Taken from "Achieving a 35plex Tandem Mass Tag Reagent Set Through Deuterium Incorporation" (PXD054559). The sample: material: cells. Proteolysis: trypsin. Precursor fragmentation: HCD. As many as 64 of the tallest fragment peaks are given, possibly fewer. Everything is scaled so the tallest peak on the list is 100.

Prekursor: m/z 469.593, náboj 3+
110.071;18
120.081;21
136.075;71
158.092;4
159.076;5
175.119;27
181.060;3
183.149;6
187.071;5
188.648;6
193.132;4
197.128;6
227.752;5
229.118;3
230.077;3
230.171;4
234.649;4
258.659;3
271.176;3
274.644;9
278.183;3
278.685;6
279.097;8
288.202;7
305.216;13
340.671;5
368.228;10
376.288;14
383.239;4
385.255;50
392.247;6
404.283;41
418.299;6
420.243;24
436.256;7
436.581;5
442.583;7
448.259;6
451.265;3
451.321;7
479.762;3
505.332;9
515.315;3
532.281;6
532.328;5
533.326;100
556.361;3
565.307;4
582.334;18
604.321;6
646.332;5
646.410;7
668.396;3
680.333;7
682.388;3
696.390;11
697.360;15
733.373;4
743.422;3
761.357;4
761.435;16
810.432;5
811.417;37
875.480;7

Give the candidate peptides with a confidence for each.
(+304.21)-VELDNM(+15.99)PLR, 99%

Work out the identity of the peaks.
mz,ion
175.12,y1
288.20,y2
385.26,y3
193.13,y3^2
646.33,y5
761.36,y6
404.28,b1
533.33,b2
646.41,b3
761.44,b4
875.48,b5
158.09,y1-NH3
271.18,y2-NH3
368.23,y3-NH3
582.33,y5-CH4SO
697.36,y6-CH4SO
515.32,b2-H2O
743.42,b4-H2O
376.29,a1
505.33,a2
448.26,prec-CH4SO^3
229.12,int LD
230.08,int DN
305.22,cleaved tag

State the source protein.
Non-POU domain-containing octamer-binding protein (NONO, Q15233), residues 127 to 135.

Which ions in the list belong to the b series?
b1, b2, b3, b4 and b5.

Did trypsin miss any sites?
No missed sites.